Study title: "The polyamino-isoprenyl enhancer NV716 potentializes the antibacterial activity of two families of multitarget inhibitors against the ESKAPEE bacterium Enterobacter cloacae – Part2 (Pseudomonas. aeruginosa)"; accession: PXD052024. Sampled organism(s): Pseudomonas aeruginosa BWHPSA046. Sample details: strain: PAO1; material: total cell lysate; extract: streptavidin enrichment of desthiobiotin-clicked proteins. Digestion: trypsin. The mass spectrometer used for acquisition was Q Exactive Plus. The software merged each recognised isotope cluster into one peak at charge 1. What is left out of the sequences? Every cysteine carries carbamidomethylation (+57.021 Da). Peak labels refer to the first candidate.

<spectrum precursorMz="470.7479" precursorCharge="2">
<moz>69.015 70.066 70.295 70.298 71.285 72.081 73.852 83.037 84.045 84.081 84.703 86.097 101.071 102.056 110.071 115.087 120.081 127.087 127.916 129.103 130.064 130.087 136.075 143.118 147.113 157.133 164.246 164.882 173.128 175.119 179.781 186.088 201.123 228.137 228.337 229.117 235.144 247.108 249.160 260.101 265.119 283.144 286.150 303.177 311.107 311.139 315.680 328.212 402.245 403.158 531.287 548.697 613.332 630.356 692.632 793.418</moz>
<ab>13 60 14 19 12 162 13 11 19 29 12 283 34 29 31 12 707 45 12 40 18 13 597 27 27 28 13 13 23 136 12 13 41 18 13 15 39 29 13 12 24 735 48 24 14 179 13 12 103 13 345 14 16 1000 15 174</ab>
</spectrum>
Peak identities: 175.119 = y(1) +R, 303.177 = y(2) +Q, 402.245 = y(3) +V, 531.287 = y(4) +E, 630.356 = y(5) +V, 315.680 = y(5)^2, 793.418 = y(6) +Y, 311.139 = b(2) +FY, 286.150 = y(2)-17, 613.332 = y(5)-17, 283.144 = a(2), 201.123 = int VE-28, 229.117 = int VE, 72.081 = immonium V, 84.045 = immonium E-18, 101.071 = immonium Q, 102.056 = immonium E, 120.081 = immonium F, 136.075 = immonium Y
Possible sequences:
* FYVEVQR: 0.99
Modified residues: none | Formula: C44H65N11O12 | Calculated monoisotopic mass: 939.4814 Da | Error: -0.2 ppm | Backbone bonds with an ion: 6 of 6 | Precursor neutral mass: 939.481 Da | Order taken from the database: none